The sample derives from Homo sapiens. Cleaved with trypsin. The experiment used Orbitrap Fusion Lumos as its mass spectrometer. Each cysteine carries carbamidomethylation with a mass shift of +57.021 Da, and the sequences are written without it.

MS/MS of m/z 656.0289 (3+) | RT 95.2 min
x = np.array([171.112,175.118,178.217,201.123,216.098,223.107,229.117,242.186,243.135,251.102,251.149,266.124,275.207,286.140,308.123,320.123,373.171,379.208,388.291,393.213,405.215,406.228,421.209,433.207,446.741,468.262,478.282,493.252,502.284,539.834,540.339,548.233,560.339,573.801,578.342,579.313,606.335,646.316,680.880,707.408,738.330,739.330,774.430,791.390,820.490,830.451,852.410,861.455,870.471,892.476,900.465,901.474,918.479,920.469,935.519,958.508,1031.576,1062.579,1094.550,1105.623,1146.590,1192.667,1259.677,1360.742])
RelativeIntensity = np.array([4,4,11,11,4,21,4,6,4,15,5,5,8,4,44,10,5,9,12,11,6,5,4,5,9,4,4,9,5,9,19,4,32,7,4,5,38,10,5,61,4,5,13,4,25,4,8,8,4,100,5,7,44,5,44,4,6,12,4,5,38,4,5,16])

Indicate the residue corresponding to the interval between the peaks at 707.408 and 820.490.
The match is leucine or isoleucine (L/I): gap 113.082, residue mass 113.084.

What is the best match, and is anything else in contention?
  GAVGAHLPASGLDIFGDLKK - 99%

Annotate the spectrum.
| m/z | ion |
|---|---|
| 171.112 | internal AV |
| 201.123 | internal LD-CO |
| 216.098 | internal ASG |
| 229.117 | internal LD |
| 242.186 | internal LK |
| 251.149 | internal HL |
| 266.124 | internal GAH |
| 275.207 | y2 |
| 286.140 | internal GLD |
| 320.123 | internal FGD |
| 373.171 | internal SGLD |
| 379.208 | internal GAHL |
| 388.291 | y3 |
| 433.207 | internal DIFG |
| 468.262 | y8++ |
| 493.252 | b6 |
| 560.339 | y5 |
| 573.801 | b13++ |
| 578.342 | a7 |
| 606.335 | b7 |
| 680.880 | y13++ |
| 707.408 | y6 |
| 774.430 | b9 |
| 820.490 | y7 |
| 861.455 | b10 |
| 900.465 | b11-H2O |
| 901.474 | b19-H2O++ |
| 918.479 | b11 |
| 935.519 | y8 |
| 1105.623 | y10 |
| 1146.590 | b13 |
| 1192.667 | y11 |
| 1259.677 | b14 |
| 1360.742 | y13 |

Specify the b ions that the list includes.
b6, b7, b9, b10, b11, b13 and b14.